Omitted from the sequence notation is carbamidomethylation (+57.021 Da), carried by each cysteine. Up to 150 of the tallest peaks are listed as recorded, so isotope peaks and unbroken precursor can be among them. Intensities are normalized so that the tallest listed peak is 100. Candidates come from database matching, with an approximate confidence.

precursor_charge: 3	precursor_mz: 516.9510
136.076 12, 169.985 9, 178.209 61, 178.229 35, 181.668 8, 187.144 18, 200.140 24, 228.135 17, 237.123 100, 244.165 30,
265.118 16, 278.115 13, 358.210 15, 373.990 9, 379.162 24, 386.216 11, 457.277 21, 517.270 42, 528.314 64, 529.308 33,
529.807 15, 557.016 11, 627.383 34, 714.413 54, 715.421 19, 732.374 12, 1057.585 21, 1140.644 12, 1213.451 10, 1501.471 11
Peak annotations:
- y2, 244.165
- y3, 358.210
- y4, 457.277
- y5, 528.314
- y6, 627.383
- y7, 714.413
- y9^2+, 529.308
- b2, 265.118
- b3, 379.162
- a2, 237.123
- int(NI-CO), 200.140
- int(NI), 228.135
- int(YN), 278.115
- imm. Y, 136.076
- y9^2+ 13C, 529.807
- y7 13C, 715.421
Proposed peptide: TYNITK[GG]SVAVNPK [almost certain]
Modifications: a diglycine remnant of ubiquitin on K6 | Chemical formula: C68H113N19O22 | Calculated monoisotopic mass: 1547.8308 Da | Mass error: +0.3 ppm | Intensity explained: 65% | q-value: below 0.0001 | Protein: Structural maintenance of chromosomes protein 4 (SMC4, Q9NTJ3) | Species: Homo sapiens | Precursor neutral mass: 1547.831 Da

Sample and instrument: The sample under study is from Homo sapiens. Sample conditions: strain: HEK293T; material: cells; extract: K-ε-GG ubiquitin remnant peptide enrichment. The digest was prepared with trypsin. For these measurements the instrument was Orbitrap Fusion Lumos and fragmentation was done by HCD.